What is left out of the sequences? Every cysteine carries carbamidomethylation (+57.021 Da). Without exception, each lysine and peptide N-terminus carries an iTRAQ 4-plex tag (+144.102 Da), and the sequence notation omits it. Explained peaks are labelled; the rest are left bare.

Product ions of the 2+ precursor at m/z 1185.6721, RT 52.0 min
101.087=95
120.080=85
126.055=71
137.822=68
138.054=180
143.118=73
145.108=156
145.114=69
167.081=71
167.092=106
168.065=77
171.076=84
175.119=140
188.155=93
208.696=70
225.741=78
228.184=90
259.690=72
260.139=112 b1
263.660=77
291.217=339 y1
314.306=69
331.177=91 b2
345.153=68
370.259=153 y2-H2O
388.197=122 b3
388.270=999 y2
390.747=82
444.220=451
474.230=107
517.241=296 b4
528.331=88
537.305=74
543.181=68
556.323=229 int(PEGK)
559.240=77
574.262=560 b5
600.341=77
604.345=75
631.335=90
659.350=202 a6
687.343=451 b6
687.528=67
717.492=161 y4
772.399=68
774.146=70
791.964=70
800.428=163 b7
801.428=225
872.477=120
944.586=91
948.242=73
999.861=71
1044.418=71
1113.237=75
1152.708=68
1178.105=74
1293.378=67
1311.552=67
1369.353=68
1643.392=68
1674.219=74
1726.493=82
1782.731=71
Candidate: DAGEGLLAVQITDPEGKPK, 99%
Molecular formula: C96[13C]9H176N25[15N]3O33; Calculated monoisotopic mass: 2369.3168 Da; Explained intensity: 45%; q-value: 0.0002; From protein: Filamin-A (FLNA, P21333); Protein positions: 1574-1592; Organism: Homo sapiens; Stretches of unproven order: A8-E15, G16-K17

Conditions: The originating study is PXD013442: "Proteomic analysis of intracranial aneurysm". In terms of species, the sample is from Homo sapiens. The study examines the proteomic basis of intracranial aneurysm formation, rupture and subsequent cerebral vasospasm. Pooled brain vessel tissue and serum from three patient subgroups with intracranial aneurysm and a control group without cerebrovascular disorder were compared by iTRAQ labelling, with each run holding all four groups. The proteins had been digested by trypsin. Fragment spectra were generated by HCD and measured on LTQ Orbitrap.